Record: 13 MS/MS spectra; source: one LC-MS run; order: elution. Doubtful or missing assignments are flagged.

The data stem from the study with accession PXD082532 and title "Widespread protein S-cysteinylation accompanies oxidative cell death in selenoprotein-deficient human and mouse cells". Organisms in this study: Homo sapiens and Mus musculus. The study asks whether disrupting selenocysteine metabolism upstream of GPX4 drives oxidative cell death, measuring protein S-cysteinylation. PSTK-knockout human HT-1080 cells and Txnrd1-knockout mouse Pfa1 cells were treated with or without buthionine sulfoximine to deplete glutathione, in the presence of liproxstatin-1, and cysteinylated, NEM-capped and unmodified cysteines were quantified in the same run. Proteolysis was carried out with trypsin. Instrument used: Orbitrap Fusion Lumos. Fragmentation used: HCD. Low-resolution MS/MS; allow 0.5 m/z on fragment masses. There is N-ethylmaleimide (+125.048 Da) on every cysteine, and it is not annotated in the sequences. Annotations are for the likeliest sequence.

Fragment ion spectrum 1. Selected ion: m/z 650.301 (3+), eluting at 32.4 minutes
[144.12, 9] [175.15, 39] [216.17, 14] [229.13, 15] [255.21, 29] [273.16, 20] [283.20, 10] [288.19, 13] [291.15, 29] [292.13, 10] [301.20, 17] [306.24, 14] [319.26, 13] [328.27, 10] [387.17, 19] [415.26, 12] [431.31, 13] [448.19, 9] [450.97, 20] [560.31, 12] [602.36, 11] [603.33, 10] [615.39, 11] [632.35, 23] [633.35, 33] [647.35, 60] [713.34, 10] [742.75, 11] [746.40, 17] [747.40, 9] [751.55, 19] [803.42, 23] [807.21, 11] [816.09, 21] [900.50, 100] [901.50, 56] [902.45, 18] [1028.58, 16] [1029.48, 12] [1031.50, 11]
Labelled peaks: 144.12 a(1) | 175.15 y(1) | 216.17 y(3) 2+ | 291.15 a(2) | 301.20 b(2)-H2O | 319.26 b(2) | 415.26 y(11) 3+ | 431.31 y(3) | 448.19 b(3) | 450.97 y(8) 2+ | 560.31 y(4) | 602.36 b(10) 2+ | 647.35 y(5) | 746.40 y(6) | 747.40 y(6) M+1 | 751.55 y(13) 2+ | 803.42 y(7) | 816.09 y(14) 2+ | 900.50 y(8) | 901.50 y(8) M+1 | 1028.58 y(9) | 1029.48 y(9) M+1 | 1031.50 b(8)-H2O
Sequences that fit:
1. [Acetyl]-EFEEESKQPGVSEQQR, probability 80%
Measured neutral mass: 1947.881 Da

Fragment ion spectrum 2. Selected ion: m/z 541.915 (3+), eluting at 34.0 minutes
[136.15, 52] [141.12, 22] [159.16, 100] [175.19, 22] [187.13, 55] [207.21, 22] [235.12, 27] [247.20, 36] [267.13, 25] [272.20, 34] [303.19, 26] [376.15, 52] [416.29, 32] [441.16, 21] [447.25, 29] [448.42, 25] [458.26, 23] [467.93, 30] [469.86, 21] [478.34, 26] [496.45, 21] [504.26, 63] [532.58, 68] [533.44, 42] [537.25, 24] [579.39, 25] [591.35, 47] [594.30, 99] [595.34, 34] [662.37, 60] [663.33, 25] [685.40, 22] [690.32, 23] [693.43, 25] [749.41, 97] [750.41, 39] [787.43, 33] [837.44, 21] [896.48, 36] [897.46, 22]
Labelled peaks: 136.15 imm. Y | 159.16 imm. W | 175.19 y(1) | 247.20 b(2) | 272.20 y(2) | 376.15 b(3) | 447.25 b(4) | 467.93 y(9) 2+ | 496.45 y(10) 2+ | 504.26 b(5) | 537.25 y(5) | 594.30 y(6) | 595.34 y(6) M+1 | 690.32 b(7) | 787.43 b(8) | 837.44 y(8)
Sequences that fit:
1. [Delta:H(2)C(2)]-YGEAGEGPGWGGAHPR, probability 90%
Backbone bonds with an ion: 11 of 15; Measured neutral mass: 1622.723 Da; Order taken from the database: Y1-G2, G9-W10, G12-H14

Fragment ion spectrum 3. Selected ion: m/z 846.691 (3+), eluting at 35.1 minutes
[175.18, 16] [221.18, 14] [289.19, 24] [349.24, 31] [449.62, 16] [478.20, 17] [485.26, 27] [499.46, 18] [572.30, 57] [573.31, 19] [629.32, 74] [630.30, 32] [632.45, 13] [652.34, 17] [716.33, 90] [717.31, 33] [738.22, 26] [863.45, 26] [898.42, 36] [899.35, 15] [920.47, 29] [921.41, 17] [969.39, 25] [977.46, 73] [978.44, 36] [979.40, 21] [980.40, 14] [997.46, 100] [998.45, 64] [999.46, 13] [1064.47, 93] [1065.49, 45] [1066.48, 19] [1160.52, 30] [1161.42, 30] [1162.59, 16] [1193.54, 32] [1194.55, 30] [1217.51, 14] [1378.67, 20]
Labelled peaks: 175.18 y(1) | 289.19 y(2) | 449.62 b(8) 2+ | 499.46 b(9) 2+ | 572.30 y(5) | 573.31 y(5) M+1 | 629.32 y(6) | 630.30 y(6) M+1 | 652.34 y(13)-H2O 2+ | 716.33 y(7) | 717.31 y(7) M+1 | 738.22 b(13) 2+ | 863.45 y(8) | 898.42 b(8) | 899.35 b(8) M+1 | 920.47 y(9) | 921.41 y(9) M+1 | 969.39 a(9) | 977.46 y(10) | 978.44 y(10) M+1 | 997.46 b(9) | 998.45 b(9) M+1 | 1064.47 y(11) | 1065.49 y(11) M+1 | 1160.52 b(10) | 1193.54 y(12) | 1194.55 y(12) M+1 | 1217.51 b(11) | 1378.67 y(14)
Sequences that fit:
1. [Acetyl]-QDHPSSM[Oxidation]GVYGQESGGFSGPGENR, probability 65%
Measured neutral mass: 2537.051 Da

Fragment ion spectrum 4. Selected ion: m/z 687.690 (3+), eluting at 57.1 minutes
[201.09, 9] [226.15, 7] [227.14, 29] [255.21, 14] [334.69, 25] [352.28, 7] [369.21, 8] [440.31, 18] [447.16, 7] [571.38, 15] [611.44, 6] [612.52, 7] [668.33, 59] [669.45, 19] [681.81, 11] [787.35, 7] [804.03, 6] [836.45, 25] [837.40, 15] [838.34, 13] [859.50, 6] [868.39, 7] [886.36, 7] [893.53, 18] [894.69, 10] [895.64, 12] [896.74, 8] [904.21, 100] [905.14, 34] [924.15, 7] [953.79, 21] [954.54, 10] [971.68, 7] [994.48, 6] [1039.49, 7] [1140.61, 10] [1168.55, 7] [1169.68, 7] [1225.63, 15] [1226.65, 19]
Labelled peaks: 227.14 a(2) | 255.21 b(2) | 334.69 y(6) 2+ | 352.28 y(3)-NH3 | 369.21 y(3) | 440.31 y(4) | 447.16 y(9) 2+ | 571.38 y(5) | 611.44 b(5) | 668.33 y(6) | 669.45 y(6) M+1 | 681.81 precursor-H2O 3+ | 804.03 y(16) 2+ | 836.45 y(8) | 837.40 y(8) M+1 | 859.50 y(17)-H2O 2+ | 868.39 y(17) 2+ | 893.53 y(9) | 894.69 y(9) M+1 | 895.64 b(18) 2+ | 904.21 y(18) 2+ | 953.79 y(19) 2+ | 994.48 y(10) | 1140.61 a(11) | 1168.55 b(11) | 1225.63 b(12)
Sequences that fit:
1. [Acetyl]-IVAERPGTNSTGPAPMAPPR, probability 80%
Measured neutral mass: 2060.048 Da

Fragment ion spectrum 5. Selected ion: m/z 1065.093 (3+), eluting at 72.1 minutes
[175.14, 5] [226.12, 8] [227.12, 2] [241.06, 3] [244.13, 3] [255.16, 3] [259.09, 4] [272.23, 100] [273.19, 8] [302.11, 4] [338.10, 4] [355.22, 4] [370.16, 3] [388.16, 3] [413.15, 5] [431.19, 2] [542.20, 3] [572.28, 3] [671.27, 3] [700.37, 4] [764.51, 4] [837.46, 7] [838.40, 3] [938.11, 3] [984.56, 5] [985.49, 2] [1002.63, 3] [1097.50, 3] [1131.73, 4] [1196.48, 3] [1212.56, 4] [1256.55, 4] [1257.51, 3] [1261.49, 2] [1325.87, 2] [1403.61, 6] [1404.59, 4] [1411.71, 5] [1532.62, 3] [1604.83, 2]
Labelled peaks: 175.14 y(1) | 226.12 b(2)-H2O | 244.13 b(2) | 255.16 y(2)-NH3 | 272.23 y(2) | 355.22 b(3)-H2O | 370.16 y(3)-NH3 | 572.28 y(5) | 671.27 y(11) 2+ | 700.37 y(6) | 764.51 y(13) 2+ | 837.46 y(7) | 838.40 y(7) M+1 | 938.11 y(16) 2+ | 984.56 y(8) | 985.49 y(8) M+1 | 1002.63 y(17) 2+ | 1097.50 y(9) | 1131.73 y(19) 2+ | 1212.56 y(10) | 1532.62 y(26) 2+
Sequences that fit:
1. ENEN[Deamidated]GEEEEEEAEFGEEDLFHQQGDPR, probability 90%
Molecular formula: C131H185N35O59; Backbone bonds with an ion: 15 of 26; Measured neutral mass: 3192.257 Da; Order taken from the database: E3-E8, A12-F14, G15-E16, Q23-D25

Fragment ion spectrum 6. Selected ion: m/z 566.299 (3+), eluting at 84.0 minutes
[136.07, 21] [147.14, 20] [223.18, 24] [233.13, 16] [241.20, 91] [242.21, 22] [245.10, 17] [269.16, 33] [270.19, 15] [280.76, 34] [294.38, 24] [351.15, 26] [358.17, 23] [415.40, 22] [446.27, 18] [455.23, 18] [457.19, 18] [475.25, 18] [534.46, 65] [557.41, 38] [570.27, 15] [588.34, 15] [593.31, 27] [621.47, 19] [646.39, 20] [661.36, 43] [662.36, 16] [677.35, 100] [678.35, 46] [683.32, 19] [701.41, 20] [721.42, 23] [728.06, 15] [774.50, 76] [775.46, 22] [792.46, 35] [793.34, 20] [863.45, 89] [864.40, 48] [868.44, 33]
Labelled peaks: 147.14 y(1) | 223.18 a(2) | 233.13 b(2)-H2O | 351.15 b(6) 2+ | 358.17 y(3)-NH3 | 415.40 b(7) 2+ | 446.27 y(4) | 457.19 b(4)-H2O | 475.25 b(4) | 570.27 b(5)-H2O | 588.34 b(5) | 593.31 y(5) | 646.39 y(11)-H2O 2+ | 683.32 b(6)-H2O | 701.41 b(6) | 721.42 y(6) | 868.44 y(7)
Sequences that fit:
1. [Acetyl]-HAHSILQFQFAEVK, probability 80%
Measured neutral mass: 1695.875 Da

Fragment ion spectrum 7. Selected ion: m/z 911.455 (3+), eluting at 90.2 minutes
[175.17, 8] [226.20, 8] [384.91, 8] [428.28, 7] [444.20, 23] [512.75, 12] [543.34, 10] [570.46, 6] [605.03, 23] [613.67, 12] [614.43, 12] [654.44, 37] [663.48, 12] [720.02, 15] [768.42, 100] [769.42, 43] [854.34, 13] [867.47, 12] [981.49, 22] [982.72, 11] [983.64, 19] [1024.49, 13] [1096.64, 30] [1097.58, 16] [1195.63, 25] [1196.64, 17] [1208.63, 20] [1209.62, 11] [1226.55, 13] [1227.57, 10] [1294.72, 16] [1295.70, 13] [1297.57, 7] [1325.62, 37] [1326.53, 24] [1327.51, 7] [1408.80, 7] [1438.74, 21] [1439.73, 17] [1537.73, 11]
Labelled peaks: none made
Sequences that fit: unidentified
Measured neutral mass: 2731.343 Da

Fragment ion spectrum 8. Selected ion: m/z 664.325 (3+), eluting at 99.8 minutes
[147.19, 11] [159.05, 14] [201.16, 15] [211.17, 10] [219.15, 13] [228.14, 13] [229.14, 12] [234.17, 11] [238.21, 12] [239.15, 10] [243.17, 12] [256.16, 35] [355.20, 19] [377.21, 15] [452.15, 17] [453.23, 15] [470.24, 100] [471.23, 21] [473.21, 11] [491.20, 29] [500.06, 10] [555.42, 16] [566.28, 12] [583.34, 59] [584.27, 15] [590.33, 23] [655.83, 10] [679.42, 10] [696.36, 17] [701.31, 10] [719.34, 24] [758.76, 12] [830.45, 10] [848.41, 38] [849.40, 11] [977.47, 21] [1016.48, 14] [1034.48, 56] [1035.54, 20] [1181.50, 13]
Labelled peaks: 147.19 y(1) | 228.14 a(2) | 238.21 b(2)-H2O | 256.16 b(2) | 355.20 b(3) | 377.21 y(3) | 452.15 b(4)-H2O | 470.24 b(4) | 471.23 b(4) M+1 | 473.21 y(4)-H2O | 491.20 y(4) | 566.28 b(5)-NH3 | 583.34 b(5) | 584.27 b(5) M+1 | 590.33 y(5) | 679.42 b(6)-NH3 | 696.36 b(6) | 701.31 b(12) 2+ or y(6)-H2O | 719.34 y(6) | 830.45 y(7)-H2O | 848.41 y(7) | 849.40 y(7) M+1 | 977.47 y(8) | 1016.48 y(9)-H2O | 1034.48 y(9) | 1035.54 y(9) M+1 | 1181.50 y(10)
Sequences that fit:
1. [Acetyl]-VNVDIINFGEEEVNTEK, probability 85%
Molecular formula: C86H135N21O33; Backbone bonds with an ion: 14 of 16; Measured neutral mass: 1989.953 Da; Order taken from the database: V1-N2, T15-E16

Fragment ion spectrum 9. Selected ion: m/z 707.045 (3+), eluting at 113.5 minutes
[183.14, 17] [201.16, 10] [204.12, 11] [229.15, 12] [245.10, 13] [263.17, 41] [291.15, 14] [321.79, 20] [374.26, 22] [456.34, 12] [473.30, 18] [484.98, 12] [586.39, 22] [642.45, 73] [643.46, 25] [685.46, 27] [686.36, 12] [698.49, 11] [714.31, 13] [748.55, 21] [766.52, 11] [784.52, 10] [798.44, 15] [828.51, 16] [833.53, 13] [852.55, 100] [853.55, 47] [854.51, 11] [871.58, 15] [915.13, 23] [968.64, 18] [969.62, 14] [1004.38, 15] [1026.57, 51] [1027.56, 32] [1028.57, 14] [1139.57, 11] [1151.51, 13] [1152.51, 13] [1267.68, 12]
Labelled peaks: 204.12 y(2) | 263.17 a(2) | 291.15 b(2) | 374.26 y(4) | 456.34 y(5)-NH3 | 473.30 y(5) | 484.98 y(10) 2+ | 586.39 y(6) | 685.46 y(7) | 686.36 y(7) M+1 | 748.55 y(14) 2+ | 766.52 y(8)-H2O | 784.52 y(8) | 833.53 y(16) 2+ | 871.58 y(9) | 915.13 y(17) 2+ | 968.64 y(10) | 969.62 y(10) M+1 | 1004.38 b(8) | 1151.51 b(9)
Sequences that fit:
1. [Acetyl]-TFYGLHQDFPSVVLVGLGK, probability 75%
Measured neutral mass: 2118.113 Da

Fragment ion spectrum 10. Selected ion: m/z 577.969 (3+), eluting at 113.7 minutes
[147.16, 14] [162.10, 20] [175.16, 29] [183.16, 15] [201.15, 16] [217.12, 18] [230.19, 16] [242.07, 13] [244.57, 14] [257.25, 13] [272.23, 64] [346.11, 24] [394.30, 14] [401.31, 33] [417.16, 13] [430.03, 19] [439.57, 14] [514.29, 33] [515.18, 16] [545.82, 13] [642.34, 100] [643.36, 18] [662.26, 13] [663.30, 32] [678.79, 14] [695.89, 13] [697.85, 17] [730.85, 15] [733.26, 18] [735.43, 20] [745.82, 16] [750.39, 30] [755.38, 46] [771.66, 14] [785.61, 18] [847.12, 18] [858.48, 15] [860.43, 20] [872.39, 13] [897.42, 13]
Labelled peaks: 175.16 y(1) | 201.15 y(3) 2+ | 217.12 b(2) | 272.23 y(2) | 346.11 b(3)-H2O | 401.31 y(3) | 417.16 b(4)-H2O | 514.29 y(4) | 545.82 b(10) 2+ | 642.34 y(5) | 643.36 y(5) M+1 | 663.30 b(6) | 730.85 b(13) 2+ | 750.39 b(7) | 755.38 y(6)
Sequences that fit:
1. [Acetyl]-SSFADISNLLQIEPR, probability 80%
Measured neutral mass: 1730.885 Da

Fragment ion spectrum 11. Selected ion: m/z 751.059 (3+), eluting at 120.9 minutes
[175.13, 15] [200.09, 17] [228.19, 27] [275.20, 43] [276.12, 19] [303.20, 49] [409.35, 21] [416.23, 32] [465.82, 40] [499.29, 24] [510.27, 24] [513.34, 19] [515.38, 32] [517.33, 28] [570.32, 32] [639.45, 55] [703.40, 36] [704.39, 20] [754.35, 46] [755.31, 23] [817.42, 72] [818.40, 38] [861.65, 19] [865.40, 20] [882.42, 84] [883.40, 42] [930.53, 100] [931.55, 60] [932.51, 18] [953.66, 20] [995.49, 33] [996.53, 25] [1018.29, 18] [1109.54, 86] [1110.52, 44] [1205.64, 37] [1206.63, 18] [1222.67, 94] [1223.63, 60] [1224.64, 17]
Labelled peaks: 175.13 y(1) | 275.20 a(2) | 303.20 b(2) | 409.35 b(7) 2+ | 416.23 b(3) | 499.29 b(4)-H2O | 510.27 y(4) | 515.38 b(9) 2+ | 517.33 b(4) | 570.32 b(5)-H2O | 639.45 y(5) | 703.40 b(6) | 704.39 b(6) M+1 | 754.35 y(6) | 755.31 y(6) M+1 | 817.42 b(7) | 818.40 b(7) M+1 | 865.40 y(7)-NH3 | 882.42 y(7) | 883.40 y(7) M+1 | 930.53 b(8) | 931.55 b(8) M+1 | 995.49 y(8) | 996.53 y(8) M+1 | 1109.54 y(9) | 1110.52 y(9) M+1 | 1222.67 y(10) | 1223.63 y(10) M+1
Sequences that fit:
1. [Delta:H(2)C(2)]-IYLTADNLVLNLQDESFTR, probability 80%
Measured neutral mass: 2250.155 Da

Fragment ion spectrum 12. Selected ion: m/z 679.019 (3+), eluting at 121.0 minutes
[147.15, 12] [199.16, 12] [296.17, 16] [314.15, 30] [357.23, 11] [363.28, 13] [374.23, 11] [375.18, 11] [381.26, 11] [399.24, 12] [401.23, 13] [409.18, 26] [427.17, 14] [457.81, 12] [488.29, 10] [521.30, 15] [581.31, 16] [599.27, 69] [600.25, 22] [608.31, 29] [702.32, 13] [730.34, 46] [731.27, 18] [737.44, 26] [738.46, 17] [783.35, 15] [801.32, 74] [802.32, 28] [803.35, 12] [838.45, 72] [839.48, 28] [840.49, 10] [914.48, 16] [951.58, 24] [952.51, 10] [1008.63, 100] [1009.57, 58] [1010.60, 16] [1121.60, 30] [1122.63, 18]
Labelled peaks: 147.15 y(1) | 296.17 b(3)-H2O | 314.15 b(3) | 357.23 y(3)-NH3 | 374.23 y(3) | 399.24 a(4) | 401.23 b(8) 2+ | 409.18 b(4)-H2O | 427.17 b(4) | 457.81 b(9) 2+ | 521.30 y(4) | 581.31 b(6)-H2O | 599.27 b(6) or b(12) 2+ | 608.31 y(5) | 702.32 a(7) | 730.34 b(7) | 731.27 b(7) M+1 | 737.44 y(6) | 783.35 b(8)-H2O | 801.32 b(8) | 802.32 b(8) M+1 | 838.45 y(7) | 839.48 y(7) M+1 | 914.48 b(9) | 951.58 y(8) | 952.51 y(8) M+1 | 1008.63 y(9) | 1009.57 y(9) M+1 | 1121.60 y(10) | 1122.63 y(10) M+1
Sequences that fit:
1. [Delta:H(2)C(2)]-EGTIGDMAILGITESFQVK, probability 85%
Backbone bonds with an ion: 13 of 18; Measured neutral mass: 2034.035 Da; Order taken from the database: E1-T3, G5-M7, Q17-V18

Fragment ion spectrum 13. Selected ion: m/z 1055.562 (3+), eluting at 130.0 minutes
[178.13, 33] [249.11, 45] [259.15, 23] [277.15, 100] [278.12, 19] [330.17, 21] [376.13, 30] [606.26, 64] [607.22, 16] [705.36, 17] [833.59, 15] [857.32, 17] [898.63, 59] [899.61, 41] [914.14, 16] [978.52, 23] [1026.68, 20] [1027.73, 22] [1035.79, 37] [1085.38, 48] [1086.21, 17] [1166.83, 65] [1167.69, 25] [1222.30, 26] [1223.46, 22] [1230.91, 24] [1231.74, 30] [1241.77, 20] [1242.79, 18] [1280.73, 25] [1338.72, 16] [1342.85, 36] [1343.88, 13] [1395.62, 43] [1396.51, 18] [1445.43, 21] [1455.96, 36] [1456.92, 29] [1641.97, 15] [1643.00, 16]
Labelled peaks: 178.13 a(1) | 249.11 a(2) | 259.15 b(2)-H2O | 277.15 b(2) | 376.13 b(3) | 606.26 b(5) | 607.22 b(5) M+1 | 705.36 b(6) | 857.32 y(16) 2+ | 898.63 y(8) | 899.61 y(8) M+1 | 978.52 b(8)-H2O or y(18) 2+ | 1026.68 y(9) | 1035.79 y(19) 2+ | 1085.38 y(20) 2+ | 1166.83 y(21) 2+ | 1230.91 y(22) 2+ | 1241.77 y(11) | 1242.79 y(11) M+1 | 1342.85 y(12) | 1343.88 y(12) M+1 | 1395.62 y(25) 2+ | 1455.96 y(13) | 1456.92 y(13) M+1 | 1641.97 y(15) | 1643.00 y(15) M+1
Sequences that fit:
1. [Acetyl]-YAVDDVQYVDEIASVLTSQKPSVLLTLR, probability 85%
Molecular formula: C142H230N34O47; Backbone bonds with an ion: 14 of 27; Measured neutral mass: 3163.664 Da; Order taken from the database: Y1-A2, D10-I12, S14-V15, S18-Q19, P21-R28